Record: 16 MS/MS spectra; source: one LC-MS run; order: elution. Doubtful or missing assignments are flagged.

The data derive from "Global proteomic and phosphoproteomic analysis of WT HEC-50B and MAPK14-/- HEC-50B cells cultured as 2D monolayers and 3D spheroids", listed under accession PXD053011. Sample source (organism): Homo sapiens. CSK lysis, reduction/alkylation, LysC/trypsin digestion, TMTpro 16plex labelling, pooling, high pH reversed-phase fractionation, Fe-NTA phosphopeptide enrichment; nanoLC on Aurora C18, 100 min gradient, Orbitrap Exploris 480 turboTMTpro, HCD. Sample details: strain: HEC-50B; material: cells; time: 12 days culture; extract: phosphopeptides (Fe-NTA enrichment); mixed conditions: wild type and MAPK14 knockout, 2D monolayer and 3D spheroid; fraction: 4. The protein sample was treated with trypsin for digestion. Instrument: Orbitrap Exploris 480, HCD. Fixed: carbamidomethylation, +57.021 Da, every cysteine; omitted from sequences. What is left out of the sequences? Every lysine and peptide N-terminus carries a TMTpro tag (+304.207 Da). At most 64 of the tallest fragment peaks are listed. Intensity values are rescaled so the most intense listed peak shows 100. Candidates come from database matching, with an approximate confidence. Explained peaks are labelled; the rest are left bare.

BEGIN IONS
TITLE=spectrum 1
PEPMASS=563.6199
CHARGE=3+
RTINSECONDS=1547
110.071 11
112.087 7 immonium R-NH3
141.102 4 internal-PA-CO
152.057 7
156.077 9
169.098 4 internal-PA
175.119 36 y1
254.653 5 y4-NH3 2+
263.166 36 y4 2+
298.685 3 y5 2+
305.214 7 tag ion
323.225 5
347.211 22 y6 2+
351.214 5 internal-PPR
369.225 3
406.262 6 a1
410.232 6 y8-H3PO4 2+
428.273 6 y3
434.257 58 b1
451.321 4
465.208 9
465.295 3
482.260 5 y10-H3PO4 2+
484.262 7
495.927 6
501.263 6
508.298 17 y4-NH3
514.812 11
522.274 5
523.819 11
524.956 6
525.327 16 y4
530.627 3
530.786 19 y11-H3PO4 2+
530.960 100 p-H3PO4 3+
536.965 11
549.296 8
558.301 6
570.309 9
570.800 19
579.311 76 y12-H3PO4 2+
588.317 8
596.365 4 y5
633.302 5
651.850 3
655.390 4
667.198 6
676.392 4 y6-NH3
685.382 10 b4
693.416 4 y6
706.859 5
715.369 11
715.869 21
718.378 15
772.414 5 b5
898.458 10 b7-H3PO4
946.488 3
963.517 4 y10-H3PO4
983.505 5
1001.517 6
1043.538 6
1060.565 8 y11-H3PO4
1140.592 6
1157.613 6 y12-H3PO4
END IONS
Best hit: EPPGSGS[Phospho]PAPPRR
Estimated probability: 0.98
Could also be: n/a
Mods: phosphorylation on S7; Backbone bonds with an ion: 8 of 12; Specificity: one end was not made by the enzyme

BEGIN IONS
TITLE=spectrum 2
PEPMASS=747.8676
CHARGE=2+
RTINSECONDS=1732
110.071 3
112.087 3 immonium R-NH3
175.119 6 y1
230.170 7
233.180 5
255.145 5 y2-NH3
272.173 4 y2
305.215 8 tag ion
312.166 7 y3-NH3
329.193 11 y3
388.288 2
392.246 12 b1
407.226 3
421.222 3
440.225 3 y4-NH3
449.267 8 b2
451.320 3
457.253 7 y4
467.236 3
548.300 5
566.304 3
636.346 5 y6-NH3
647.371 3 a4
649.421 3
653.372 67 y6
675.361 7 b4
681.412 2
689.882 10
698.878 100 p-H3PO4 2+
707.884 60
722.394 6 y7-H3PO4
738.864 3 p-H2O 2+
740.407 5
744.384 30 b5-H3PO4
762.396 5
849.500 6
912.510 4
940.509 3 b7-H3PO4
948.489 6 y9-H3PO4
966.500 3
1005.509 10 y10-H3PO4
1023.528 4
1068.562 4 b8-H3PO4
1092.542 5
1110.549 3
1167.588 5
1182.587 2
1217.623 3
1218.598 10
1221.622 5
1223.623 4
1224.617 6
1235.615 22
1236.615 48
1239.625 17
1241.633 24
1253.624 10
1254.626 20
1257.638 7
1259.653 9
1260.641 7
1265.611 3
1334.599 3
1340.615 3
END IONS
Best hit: SGPES[Phospho]PVQGPR
Estimated probability: 0.99
Could also be: n/a
Mods: phosphorylation on S5; Backbone bonds with an ion: 8 of 10; Specificity: one end was not made by the enzyme

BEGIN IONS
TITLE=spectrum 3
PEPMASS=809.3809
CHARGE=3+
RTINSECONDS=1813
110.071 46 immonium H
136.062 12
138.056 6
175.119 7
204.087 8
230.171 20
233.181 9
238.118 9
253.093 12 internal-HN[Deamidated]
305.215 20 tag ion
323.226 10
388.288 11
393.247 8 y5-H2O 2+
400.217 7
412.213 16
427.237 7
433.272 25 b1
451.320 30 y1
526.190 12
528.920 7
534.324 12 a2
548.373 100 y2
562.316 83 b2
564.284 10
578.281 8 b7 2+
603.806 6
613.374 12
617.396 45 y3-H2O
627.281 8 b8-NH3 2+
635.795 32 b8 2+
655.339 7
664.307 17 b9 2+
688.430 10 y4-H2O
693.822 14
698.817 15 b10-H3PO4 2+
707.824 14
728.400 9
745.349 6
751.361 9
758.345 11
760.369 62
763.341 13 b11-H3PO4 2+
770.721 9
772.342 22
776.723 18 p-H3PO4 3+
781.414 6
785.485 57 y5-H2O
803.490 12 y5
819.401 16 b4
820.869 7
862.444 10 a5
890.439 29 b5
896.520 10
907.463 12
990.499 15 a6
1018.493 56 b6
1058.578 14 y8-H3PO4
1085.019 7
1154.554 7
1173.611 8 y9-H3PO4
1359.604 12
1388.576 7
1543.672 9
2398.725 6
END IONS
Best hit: QEPCAQHN[Deamidated]GS[Phospho]EPASPK
Estimated probability: 0.90
Could also be: n/a
Mods: deamidation on N8 and phosphorylation on S10; Backbone bonds with an ion: 11 of 15

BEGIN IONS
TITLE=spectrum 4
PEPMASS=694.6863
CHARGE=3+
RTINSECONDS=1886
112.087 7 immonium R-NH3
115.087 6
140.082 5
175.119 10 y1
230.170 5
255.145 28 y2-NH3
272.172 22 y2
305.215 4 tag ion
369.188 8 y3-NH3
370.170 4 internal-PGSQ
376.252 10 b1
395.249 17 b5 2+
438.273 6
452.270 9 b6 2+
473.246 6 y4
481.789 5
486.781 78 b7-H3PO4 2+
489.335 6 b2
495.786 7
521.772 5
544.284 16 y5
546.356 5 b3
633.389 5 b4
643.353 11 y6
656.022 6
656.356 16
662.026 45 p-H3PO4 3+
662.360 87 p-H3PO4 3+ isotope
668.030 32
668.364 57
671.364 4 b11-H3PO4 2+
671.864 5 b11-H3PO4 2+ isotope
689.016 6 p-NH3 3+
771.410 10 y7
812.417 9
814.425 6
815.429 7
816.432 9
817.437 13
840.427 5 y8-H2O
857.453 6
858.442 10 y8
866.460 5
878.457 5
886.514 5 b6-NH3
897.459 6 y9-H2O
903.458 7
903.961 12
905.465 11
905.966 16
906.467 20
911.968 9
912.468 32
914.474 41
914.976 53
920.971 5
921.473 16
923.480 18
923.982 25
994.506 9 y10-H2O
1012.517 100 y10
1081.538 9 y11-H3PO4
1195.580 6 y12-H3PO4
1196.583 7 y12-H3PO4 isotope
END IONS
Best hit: ALGSRNS[Phospho]PGSQVASNPR
Estimated probability: 0.99
Could also be: n/a
Mods: phosphorylation on S7; Backbone bonds with an ion: 14 of 16; Specificity: one end was not made by the enzyme

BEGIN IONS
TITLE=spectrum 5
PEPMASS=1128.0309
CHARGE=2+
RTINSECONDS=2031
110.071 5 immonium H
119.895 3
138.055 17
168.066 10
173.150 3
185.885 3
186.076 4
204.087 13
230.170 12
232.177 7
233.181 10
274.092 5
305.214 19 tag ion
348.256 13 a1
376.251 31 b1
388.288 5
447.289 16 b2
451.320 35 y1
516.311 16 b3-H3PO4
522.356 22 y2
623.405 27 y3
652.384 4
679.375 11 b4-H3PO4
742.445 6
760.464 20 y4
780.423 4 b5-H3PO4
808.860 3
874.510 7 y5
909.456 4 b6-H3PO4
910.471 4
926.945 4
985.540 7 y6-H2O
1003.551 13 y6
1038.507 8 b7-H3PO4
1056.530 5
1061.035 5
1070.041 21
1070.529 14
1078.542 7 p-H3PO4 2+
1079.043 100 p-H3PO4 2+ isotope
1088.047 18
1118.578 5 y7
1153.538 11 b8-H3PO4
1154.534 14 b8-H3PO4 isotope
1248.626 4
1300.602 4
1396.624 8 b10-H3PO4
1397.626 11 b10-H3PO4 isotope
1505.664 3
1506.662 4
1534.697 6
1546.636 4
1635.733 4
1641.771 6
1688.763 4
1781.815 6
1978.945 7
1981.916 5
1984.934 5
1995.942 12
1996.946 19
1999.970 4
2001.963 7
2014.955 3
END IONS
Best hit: AAS[Phospho]YTEEDENHTAK picked at isotope +1
Estimated probability: 0.95
Could also be: n/a
Mods: phosphorylation on S3; Backbone bonds with an ion: 9 of 13

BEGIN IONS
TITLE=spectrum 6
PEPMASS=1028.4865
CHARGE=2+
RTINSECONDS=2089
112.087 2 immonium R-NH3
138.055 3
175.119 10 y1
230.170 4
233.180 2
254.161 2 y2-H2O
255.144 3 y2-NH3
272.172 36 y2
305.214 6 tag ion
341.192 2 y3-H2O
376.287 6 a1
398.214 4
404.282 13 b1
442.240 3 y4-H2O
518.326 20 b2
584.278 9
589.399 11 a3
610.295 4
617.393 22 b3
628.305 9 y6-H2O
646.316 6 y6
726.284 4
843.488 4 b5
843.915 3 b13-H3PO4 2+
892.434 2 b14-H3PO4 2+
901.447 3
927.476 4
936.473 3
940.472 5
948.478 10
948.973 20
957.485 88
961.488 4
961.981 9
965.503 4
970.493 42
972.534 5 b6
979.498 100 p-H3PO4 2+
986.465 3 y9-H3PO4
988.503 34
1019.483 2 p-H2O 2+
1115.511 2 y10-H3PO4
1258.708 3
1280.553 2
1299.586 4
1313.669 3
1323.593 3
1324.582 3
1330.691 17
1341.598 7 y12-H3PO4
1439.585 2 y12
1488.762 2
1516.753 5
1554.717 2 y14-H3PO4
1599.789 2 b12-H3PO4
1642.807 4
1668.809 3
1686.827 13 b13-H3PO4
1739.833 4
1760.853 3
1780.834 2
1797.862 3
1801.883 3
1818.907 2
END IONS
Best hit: VNVPEES[Phospho]RN[Deamidated]GETSPR
Estimated probability: 0.80
Could also be: none of these (0.20)

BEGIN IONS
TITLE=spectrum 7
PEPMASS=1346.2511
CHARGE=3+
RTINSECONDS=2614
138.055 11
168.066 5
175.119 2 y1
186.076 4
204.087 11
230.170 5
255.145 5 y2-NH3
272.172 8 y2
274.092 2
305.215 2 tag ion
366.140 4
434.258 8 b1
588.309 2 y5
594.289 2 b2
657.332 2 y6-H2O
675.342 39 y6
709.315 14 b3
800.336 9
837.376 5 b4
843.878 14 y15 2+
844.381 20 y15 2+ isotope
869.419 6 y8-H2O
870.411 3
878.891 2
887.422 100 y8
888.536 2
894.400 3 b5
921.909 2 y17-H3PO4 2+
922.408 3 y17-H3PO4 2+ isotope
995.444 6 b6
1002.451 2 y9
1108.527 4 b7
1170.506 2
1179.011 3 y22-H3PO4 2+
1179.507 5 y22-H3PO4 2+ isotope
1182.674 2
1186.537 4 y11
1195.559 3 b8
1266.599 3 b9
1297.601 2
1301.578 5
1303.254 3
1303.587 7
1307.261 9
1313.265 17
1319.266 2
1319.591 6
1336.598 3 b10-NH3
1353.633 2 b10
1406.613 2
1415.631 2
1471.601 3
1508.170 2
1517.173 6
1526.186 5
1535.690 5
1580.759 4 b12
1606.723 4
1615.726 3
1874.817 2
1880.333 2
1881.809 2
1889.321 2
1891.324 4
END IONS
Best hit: ECDQGTLSASLNPSNSESS[Phospho]PSRCPSDPDSTSQPR picked at isotope +2
Estimated probability: 0.80
Could also be: ECDQGTLSASLNPSNSES[Phospho]SPSRCPSDPDSTSQPR picked at isotope +2 (0.15)

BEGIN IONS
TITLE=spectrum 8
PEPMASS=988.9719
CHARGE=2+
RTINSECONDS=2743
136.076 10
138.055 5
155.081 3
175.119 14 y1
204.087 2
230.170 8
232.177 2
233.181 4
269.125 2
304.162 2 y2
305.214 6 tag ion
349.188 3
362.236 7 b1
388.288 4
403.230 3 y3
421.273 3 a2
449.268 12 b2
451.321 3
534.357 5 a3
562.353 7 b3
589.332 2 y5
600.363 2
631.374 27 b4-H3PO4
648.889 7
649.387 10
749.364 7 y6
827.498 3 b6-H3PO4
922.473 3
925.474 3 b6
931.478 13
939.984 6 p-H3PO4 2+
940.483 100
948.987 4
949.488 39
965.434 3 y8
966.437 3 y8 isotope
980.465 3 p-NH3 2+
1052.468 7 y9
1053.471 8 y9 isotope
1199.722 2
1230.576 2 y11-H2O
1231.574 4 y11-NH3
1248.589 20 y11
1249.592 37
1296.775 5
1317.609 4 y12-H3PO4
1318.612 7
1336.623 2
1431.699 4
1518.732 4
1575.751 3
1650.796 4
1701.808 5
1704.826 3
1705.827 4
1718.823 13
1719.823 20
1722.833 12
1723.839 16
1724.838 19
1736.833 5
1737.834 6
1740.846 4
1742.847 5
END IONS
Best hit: GSIS[Phospho]PVSSECSVVER
Estimated probability: 0.99
Could also be: n/a
Mods: phosphorylation on S4; Backbone bonds with an ion: 11 of 14; Specificity: one end was not made by the enzyme

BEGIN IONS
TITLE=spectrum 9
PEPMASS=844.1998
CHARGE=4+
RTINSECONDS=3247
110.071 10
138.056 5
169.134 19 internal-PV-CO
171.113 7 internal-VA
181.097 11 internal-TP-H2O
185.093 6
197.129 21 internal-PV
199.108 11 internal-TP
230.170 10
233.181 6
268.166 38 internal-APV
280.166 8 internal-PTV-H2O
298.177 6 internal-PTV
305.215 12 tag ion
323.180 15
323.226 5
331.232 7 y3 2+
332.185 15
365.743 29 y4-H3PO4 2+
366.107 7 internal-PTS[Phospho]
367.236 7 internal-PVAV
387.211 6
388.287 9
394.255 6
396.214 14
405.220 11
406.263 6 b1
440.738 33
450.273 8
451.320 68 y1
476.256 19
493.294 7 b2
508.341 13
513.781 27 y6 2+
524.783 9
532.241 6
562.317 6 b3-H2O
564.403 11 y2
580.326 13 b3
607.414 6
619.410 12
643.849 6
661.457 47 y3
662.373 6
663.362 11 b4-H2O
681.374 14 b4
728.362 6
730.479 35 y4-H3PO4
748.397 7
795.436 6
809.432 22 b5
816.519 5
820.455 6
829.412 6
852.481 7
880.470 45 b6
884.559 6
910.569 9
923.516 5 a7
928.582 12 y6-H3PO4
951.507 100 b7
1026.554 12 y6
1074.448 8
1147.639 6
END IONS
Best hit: TSSTQAAPVAVTTPTVSSGQATPTS[Phospho]PIK
Estimated probability: 0.90
Could also be: n/a
Mods: phosphorylation on S25; Backbone bonds with an ion: 11 of 27; Specificity: one end was not made by the enzyme

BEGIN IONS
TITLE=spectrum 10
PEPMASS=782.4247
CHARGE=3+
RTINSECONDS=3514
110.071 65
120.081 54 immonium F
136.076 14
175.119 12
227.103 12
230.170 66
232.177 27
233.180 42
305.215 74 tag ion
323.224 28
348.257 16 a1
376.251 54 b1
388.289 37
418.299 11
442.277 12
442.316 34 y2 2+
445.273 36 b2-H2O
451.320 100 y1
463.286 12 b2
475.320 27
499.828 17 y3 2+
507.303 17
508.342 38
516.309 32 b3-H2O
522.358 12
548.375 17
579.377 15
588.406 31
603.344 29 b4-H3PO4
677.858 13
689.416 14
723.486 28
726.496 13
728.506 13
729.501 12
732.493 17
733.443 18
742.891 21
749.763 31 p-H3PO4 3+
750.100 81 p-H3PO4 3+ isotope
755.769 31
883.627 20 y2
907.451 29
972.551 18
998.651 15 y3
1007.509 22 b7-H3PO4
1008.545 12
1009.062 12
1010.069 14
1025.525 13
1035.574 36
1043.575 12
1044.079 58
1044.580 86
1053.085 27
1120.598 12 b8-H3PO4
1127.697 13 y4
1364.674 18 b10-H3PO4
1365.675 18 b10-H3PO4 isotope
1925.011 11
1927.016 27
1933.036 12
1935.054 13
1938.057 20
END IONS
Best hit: ASAS[Phospho]FQELEDKK
Estimated probability: 0.80
Could also be: AS[Phospho]ASFQELEDKK (0.15)

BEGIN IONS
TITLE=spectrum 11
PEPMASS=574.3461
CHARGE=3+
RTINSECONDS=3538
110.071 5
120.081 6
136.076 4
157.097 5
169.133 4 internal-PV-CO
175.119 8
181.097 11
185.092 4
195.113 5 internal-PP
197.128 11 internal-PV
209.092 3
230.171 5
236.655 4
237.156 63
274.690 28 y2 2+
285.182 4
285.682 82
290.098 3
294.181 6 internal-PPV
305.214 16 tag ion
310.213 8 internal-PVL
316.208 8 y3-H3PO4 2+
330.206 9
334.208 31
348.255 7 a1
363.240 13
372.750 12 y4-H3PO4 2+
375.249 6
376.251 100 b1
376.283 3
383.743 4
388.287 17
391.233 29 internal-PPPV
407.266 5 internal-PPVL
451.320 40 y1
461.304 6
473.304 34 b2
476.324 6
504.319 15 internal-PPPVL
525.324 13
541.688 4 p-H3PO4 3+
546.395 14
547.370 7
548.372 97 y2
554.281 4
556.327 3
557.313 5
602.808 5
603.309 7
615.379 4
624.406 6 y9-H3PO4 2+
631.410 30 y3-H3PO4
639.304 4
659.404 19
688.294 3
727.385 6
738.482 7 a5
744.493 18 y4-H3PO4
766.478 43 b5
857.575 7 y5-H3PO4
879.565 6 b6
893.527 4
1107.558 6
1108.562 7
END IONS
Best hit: APPPVLLT[Phospho]PK
Estimated probability: 0.99
Could also be: n/a
Mods: phosphorylation on T8; Backbone bonds with an ion: 6 of 9; Specificity: one end was not made by the enzyme

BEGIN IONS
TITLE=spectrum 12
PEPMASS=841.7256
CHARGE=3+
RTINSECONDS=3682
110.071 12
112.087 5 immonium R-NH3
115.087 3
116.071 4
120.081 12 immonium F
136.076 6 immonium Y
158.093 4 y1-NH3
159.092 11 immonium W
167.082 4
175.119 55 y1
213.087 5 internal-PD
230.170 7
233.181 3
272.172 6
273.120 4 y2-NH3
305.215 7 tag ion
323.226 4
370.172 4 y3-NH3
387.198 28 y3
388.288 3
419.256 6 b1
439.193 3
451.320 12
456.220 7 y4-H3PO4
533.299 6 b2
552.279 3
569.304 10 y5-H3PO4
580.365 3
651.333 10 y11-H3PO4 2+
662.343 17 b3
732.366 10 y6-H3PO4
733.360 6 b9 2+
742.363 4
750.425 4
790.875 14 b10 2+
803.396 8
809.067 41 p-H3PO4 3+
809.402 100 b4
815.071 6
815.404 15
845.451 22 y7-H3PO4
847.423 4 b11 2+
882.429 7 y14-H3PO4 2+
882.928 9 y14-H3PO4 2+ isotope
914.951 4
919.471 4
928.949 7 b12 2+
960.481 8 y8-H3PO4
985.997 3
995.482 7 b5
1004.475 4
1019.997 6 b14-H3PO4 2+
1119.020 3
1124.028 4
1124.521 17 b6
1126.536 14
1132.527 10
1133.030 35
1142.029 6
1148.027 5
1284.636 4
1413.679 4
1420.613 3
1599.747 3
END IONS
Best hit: NNEFWEANRDIYLS[Phospho]PDR
Estimated probability: 0.99
Could also be: n/a
Mods: phosphorylation on S14; Backbone bonds with an ion: 12 of 16; Specificity: one end was not made by the enzyme

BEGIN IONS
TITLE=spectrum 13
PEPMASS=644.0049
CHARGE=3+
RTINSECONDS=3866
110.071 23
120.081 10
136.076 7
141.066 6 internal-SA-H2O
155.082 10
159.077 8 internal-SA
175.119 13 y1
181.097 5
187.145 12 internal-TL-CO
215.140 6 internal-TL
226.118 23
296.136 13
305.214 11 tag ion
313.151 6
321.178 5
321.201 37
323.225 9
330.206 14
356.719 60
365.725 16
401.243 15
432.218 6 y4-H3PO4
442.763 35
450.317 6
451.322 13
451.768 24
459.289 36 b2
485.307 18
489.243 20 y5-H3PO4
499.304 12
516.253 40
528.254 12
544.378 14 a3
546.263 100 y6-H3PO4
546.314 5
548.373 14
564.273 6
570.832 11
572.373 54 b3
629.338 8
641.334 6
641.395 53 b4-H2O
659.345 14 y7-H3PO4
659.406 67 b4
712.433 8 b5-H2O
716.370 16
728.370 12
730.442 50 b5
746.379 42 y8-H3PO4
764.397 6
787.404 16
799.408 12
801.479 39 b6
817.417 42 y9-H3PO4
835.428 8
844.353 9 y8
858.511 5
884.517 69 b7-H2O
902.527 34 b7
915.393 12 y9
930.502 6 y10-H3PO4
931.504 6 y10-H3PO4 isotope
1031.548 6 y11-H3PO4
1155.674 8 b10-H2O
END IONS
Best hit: PGLSAATLASLGGTSS[Phospho]R
Estimated probability: 0.50
Could also be: PGLSAATLASLGGTS[Phospho]SR (0.30); PGLSAATLASLGGT[Phospho]SSR (0.15)

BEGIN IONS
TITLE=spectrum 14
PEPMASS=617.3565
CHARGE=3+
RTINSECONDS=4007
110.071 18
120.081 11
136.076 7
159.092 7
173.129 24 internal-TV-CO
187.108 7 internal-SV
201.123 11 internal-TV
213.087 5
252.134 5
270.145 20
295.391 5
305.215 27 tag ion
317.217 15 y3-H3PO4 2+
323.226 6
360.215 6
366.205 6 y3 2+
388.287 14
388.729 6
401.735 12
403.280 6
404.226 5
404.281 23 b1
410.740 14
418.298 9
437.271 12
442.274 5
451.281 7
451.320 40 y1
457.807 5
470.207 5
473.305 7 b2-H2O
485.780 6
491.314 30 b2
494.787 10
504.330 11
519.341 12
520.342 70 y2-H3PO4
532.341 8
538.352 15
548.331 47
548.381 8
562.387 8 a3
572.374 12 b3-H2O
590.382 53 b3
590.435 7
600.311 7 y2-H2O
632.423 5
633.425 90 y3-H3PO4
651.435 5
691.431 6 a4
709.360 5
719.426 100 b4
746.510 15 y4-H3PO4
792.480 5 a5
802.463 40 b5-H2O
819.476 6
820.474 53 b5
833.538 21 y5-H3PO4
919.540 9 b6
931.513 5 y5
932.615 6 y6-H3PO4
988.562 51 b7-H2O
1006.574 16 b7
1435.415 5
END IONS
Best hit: VSVETVSILS[Phospho]K
Estimated probability: 0.99
Could also be: n/a
Mods: phosphorylation on S10; Backbone bonds with an ion: 9 of 10; Specificity: one end was not made by the enzyme

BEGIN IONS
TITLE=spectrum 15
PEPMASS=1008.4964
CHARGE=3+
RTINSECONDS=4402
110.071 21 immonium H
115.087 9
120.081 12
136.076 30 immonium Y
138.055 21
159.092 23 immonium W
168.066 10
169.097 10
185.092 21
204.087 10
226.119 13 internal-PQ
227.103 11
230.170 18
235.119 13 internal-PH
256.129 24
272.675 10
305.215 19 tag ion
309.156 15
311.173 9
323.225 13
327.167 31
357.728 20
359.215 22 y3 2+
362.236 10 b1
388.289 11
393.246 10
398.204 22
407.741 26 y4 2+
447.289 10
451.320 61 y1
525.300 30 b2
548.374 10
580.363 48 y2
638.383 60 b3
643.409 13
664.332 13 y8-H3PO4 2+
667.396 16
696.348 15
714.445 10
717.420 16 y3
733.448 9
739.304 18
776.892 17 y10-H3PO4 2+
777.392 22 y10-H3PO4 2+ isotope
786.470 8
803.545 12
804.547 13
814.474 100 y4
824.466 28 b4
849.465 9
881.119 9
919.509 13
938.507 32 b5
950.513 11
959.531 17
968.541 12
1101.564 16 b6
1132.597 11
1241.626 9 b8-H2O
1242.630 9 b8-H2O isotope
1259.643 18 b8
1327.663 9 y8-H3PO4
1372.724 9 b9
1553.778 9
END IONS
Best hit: GYIWNYGTLPQT[Phospho]WEDPHEK picked at isotope +1
Estimated probability: 0.98
Could also be: n/a
Mods: phosphorylation on T12; Backbone bonds with an ion: 12 of 18

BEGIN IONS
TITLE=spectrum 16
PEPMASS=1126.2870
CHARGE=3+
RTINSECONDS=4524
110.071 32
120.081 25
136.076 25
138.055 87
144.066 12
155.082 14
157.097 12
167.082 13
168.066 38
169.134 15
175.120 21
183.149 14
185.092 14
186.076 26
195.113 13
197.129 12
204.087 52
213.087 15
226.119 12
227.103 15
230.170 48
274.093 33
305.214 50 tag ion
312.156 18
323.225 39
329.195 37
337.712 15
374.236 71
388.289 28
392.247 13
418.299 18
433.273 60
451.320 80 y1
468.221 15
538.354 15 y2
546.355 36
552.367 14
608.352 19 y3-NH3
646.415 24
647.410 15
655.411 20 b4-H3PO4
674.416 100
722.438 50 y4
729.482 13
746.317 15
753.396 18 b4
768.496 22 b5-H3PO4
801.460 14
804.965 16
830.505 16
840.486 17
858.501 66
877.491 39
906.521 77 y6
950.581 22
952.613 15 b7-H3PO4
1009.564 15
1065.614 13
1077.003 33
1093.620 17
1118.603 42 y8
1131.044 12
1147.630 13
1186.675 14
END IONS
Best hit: S[Phospho]PLALLAQTCSQIGKPDPSPSSK picked at isotope +2
Estimated probability: 0.85
Could also be: none of these (0.15)
Mods: phosphorylation on S1; Backbone bonds with an ion: 6 of 22